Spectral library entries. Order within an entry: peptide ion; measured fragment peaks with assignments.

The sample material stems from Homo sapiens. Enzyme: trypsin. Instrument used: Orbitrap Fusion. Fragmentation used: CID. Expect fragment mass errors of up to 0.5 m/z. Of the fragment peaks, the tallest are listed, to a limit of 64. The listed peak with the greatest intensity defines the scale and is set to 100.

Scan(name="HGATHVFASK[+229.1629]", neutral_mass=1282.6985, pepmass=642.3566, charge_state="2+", mz_array=np.array([627.3,636.4,633.4,630.4,681.3,610.3,621.3,603.2,624.5,886.0,561.4,573.8,534.2,601.9,520.9,615.6,780.4,618.8,799.9,463.2,504.1,376.3,612.2,588.3,585.2,634.2,917.4,912.4,757.1,575.2,599.3,748.8,545.3,593.4,1018.6,911.4,750.3,597.5,606.7,486.2,527.6,803.8,349.2,625.2,473.2,631.5,620.2,488.1,637.1,736.5,714.3,459.2,489.6,622.5,943.4,564.8,684.7,367.0,1089.9,679.1,492.1,606.1,600.1,667.6]), intensity_array=np.array([100,85,78,76,43,38,33,33,27,25,25,23,22,21,21,17,17,15,15,14,13,12,12,12,12,12,12,11,11,10,10,9,9,9,8,8,8,8,8,8,7,7,7,7,6,6,6,6,6,6,6,5,5,5,5,5,5,5,5,5,5,5,5,5]), annotation=["","","parent-H2O++","","y4","","","b6","","","","y9++","y3","","","","y5","","","y2","b5","y1","","","b6-H2O","","y6","","","a6","","","y8++","","y7","","b7","","","b5-H2O","","","b4-H2O","","","","","","","","","y6++","","","","","","b4","","","","","",""])
Confidence: 99%

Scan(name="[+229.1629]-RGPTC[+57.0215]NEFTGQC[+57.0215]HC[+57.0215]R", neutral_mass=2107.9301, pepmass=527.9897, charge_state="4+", mz_array=np.array([523.5,533.3,596.3,632.2,739.5,522.7,646.9,519.1,472.2,409.3,335.1,646.0,675.3,371.8,431.5,458.2,505.4,517.1,515.0,817.2,425.6,637.9,512.7,624.3,419.7,496.0,586.8,819.3,444.5,487.3,400.6,500.7,510.3,651.4,633.3,459.8,534.4,416.2,725.6,561.9,800.2,546.5,316.5,805.4,683.8,524.3,774.0,509.0,307.8,760.2,376.6,450.2,625.2,577.0,473.2,666.3,918.4,497.4,597.1,484.5,338.3,652.2,598.0,540.5]), intensity_array=np.array([100,81,68,58,58,53,52,46,42,35,35,24,22,20,20,20,19,19,17,16,16,16,15,14,14,14,14,14,12,12,12,11,11,11,10,10,9,9,9,9,8,8,8,8,8,8,7,7,7,7,7,7,7,7,6,6,6,6,6,6,6,6,6,6]), annotation=["","y8++","b8++","y4","b11++","b7++","b9++","","y3","y6++","y2","y10-H2O++ or b14+++","b10++","","","b6++","","","","y6","","b9-H2O++","","b4-NH3","","","","b12++","","","","","","","y4 iso1","y7++","","","","","y6-NH3","","","","","","","","","y5","","","b4-NH3 iso1","","y3 iso1","","y7","","","","","","","b3"])
Confidence: 99%

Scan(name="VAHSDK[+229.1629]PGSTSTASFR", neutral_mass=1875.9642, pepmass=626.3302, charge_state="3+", mz_array=np.array([569.7,434.3,620.4,614.3,785.3,563.6,1010.4,684.4,617.4,786.0,742.1,615.1,596.1,593.4,779.2,644.7,425.0,608.1,621.6,510.3,505.8,594.3,826.9,474.2,1011.4,587.7,525.6,554.8,384.8,638.3,581.3,308.1,605.3,854.0,456.2,376.1,597.9,467.6,610.9,562.2,734.6,770.4,596.8,767.5,230.2,782.3,666.2,913.4,502.5,592.3,1097.6,825.5,599.0,472.9,753.0,645.6,867.5,669.3,609.4,939.4,689.4,661.3,604.5,646.4]), intensity_array=np.array([100,40,31,28,28,28,27,15,12,11,11,11,10,9,9,8,8,8,7,7,6,6,6,6,6,5,5,5,5,5,5,4,4,4,4,4,4,4,4,4,4,4,4,4,4,4,3,3,3,3,3,3,3,3,3,3,3,3,3,3,3,3,3,3]), annotation=["y14+++","b6++","parent-H2O+++","","y13++","","y10","y11++","","","y12++","","","y15+++","","","","","","b5","y10++","","","","y10 iso1","","","b9++","","","y5","b3","b10++","y14++","","","","","","","","","","","","","","y9","","","","","","","","","b6","","","","","","",""])
Confidence: 99%